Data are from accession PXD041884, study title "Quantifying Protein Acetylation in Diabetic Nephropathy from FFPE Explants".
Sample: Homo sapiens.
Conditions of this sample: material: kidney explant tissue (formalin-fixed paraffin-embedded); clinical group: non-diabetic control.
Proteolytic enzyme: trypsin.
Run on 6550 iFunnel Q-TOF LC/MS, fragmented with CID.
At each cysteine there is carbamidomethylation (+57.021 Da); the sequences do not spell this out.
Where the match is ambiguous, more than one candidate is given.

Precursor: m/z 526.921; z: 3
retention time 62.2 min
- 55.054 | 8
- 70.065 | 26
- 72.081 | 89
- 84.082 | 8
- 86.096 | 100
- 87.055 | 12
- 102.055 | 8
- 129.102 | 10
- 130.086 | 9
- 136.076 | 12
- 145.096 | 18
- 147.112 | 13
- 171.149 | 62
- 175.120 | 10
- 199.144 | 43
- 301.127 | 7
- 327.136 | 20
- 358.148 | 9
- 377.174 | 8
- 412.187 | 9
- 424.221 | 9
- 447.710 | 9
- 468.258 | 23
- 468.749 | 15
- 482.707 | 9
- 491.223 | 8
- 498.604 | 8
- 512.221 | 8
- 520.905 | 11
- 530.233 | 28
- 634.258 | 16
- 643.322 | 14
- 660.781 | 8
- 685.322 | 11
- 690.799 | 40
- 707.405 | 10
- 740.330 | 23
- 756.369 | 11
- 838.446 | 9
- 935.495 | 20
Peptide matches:
* VVIGMDVAASEFFR with a potassium ion in place of a proton (+37.956 Da); the site is not settled | 40%
* something else | 60%
Precursor neutral mass: 1577.741 Da
Fragment matches:
- 55.054 | 8 [?]
- 70.065 | 26 [?]
- 72.081 | 89 [imm(V)]
- 84.082 | 8 [?]
- 86.096 | 100 [imm(L/I)]
- 87.055 | 12 [?]
- 102.055 | 8 [imm(E)]
- 129.102 | 10 [?]
- 130.086 | 9 [?]
- 136.076 | 12 [?]
- 145.096 | 18 [?]
- 147.112 | 13 [?]
- 171.149 | 62 [a2]
- 175.120 | 10 [y1]
- 199.144 | 43 [b2]
- 301.127 | 7 [?]
- 327.136 | 20 [?]
- 358.148 | 9 [?]
- 377.174 | 8 [?]
- 412.187 | 9 [?]
- 424.221 | 9 [?]
- 447.710 | 9 [?]
- 468.258 | 23 [?]
- 468.749 | 15 [?]
- 482.707 | 9 [?]
- 491.223 | 8 [?]
- 498.604 | 8 [?]
- 512.221 | 8 [?]
- 520.905 | 11 [precursor-H2O+++]
- 530.233 | 28 [?]
- 634.258 | 16 [y11++]
- 643.322 | 14 [?]
- 660.781 | 8 [?]
- 685.322 | 11 [y5]
- 690.799 | 40 [y12++]
- 707.405 | 10 [?]
- 740.330 | 23 [y13++]
- 756.369 | 11 [y6]
- 838.446 | 9 [?]
- 935.495 | 20 [?]